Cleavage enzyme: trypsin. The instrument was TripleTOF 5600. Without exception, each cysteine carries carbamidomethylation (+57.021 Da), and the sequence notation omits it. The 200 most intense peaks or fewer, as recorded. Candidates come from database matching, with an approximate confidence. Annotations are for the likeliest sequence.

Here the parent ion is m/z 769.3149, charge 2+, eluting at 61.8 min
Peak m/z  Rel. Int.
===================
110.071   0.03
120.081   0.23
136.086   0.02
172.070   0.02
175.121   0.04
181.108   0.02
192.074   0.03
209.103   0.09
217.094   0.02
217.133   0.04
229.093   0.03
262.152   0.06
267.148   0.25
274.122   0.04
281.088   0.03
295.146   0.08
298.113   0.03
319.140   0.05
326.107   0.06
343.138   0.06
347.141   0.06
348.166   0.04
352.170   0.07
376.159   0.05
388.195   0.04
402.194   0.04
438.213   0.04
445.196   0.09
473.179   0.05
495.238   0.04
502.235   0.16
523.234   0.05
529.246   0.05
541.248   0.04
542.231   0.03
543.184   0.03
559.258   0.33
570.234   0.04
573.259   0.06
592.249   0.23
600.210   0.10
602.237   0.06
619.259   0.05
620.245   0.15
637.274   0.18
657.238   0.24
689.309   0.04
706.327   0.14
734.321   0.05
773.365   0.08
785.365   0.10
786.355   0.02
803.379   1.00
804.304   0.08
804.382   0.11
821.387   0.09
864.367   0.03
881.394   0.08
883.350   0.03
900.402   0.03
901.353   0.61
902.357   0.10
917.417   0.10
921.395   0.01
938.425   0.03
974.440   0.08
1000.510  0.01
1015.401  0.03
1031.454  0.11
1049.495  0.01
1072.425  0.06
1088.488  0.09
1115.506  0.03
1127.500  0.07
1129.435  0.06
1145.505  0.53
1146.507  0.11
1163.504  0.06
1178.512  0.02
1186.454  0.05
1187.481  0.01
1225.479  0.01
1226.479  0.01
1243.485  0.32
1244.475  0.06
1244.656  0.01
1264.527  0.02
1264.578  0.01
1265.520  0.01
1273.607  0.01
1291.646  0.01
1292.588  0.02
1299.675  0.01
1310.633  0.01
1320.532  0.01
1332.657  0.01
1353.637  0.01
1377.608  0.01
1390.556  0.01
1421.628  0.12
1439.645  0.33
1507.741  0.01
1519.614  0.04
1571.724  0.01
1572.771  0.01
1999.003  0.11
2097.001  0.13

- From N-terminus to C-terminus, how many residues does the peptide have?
  Length: 16 residues.

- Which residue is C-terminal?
  Arginine, symbol R.

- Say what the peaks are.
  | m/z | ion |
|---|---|
| 175.121 | y1 +R |
| 262.152 | y2 +S |
| 543.184 | y5 +GGS(ph) |
| 600.210 | y6 +G |
| 657.238 | y7 +G |
| 804.304 | y8 +F |
| 901.353 | y9 +P |
| 1015.401 | y10 +N |
| 1072.425 | y11 +G |
| 1129.435 | y12 +G |
| 1186.454 | y13 +G |
| 1243.485 | y14 +G |
| 1390.556 | y15 +F |
| 295.146 | b2 +FF |
| 352.170 | b3 +G |
| 523.234 | b6 +GGG |
| 637.274 | b7 +N |
| 734.321 | b8 +P |
| 881.394 | b9 +F |
| 938.425 | b10 +G |
| 388.195 | y4-H3PO4 |
| 502.235 | y6-H3PO4 |
| 559.258 | y7-H3PO4 |
| 706.327 | y8-H3PO4 |
| 803.379 | y9-H3PO4 |
| 883.350 | y9-H2O |
| 402.194 | y9-H3PO4^2+ |
| 917.417 | y10-H3PO4 |
| 974.440 | y11-H3PO4 |
| 1031.454 | y12-H3PO4 |
| 1088.488 | y13-H3PO4 |
| 1145.505 | y14-H3PO4 |
| 1225.479 | y14-H2O |
| 573.259 | y14-H3PO4^2+ |
| 1292.588 | y15-H3PO4 |
| 619.259 | b7-H2O |
| 620.245 | b7-NH3 |
| 864.367 | b9-NH3 |
| 921.395 | b10-NH3 |
| 1178.512 | b14-H3PO4 |
| 267.148 | a2 |
| 495.238 | a6 |
| 229.093 | GGN internal |
| 319.140 | FGGG internal |
| 120.081 | imm(F) |
| 804.382 | y9-H3PO4 isotope |
| 902.357 | y9 isotope |
| 1146.507 | y14-H3PO4 isotope |
| 1226.479 | y14-H2O isotope |

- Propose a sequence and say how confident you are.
  FFGGGGNPFGGGGS(ph)SR (90%); or FFGGGGNPFGGGGSS(ph)R (5%)

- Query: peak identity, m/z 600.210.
  You are looking at y6 at m/z 600.210, which corresponds to the last 6 residues (GGGSSR), charge 1+.

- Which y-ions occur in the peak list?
  y1, y2, y5, y6, y7, y8, y9, y10, y11, y12, y13, y14 and y15.

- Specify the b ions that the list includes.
  b2, b3, b6, b7, b8, b9 and b10.

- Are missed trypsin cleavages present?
  No missed cleavages.